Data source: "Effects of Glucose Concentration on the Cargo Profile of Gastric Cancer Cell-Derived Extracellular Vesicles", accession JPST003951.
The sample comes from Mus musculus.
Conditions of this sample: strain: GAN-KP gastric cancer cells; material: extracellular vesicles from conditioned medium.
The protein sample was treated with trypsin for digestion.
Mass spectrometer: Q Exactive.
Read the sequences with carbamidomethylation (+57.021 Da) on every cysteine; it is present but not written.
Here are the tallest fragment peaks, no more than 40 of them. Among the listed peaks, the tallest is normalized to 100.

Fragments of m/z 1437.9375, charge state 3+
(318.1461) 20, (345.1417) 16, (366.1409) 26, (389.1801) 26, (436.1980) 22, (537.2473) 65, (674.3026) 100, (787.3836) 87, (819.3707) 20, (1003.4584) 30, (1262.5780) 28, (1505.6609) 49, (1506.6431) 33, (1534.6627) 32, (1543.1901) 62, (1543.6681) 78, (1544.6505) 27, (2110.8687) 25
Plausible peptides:
  VVGDTAMCSCFPGYAIMADGVSCEDINECVTDLHTCTR - 0.60
Identified fragments: y3+ +CTR (436.1980); y4+ +T (537.2473); y5+ +H (674.3026); y6+ +L (787.3836); y8+ +TD (1003.4584); y10+ +CV (1262.5780); y12+ +NE (1505.6609); int. PGY (318.1461); int. GDTA (345.1417); int. PGYA (389.1801)